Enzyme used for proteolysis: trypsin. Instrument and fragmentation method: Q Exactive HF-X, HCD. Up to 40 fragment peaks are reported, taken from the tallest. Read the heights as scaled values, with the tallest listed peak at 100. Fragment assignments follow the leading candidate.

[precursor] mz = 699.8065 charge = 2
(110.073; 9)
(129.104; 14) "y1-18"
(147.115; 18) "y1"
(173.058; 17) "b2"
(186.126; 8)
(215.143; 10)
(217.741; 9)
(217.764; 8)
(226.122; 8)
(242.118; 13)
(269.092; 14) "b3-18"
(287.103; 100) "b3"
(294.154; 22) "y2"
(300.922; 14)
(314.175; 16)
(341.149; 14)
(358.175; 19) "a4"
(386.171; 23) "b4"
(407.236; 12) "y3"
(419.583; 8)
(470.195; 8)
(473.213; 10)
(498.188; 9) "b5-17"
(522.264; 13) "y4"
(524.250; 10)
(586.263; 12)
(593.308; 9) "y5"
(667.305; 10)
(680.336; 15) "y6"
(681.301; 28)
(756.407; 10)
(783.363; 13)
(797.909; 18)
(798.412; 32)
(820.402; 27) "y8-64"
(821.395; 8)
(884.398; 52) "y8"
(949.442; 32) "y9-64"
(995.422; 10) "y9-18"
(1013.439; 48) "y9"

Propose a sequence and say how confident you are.
DGNVEGM[Oxidation]SADIM[Oxidation]K
Assignment confidence: confident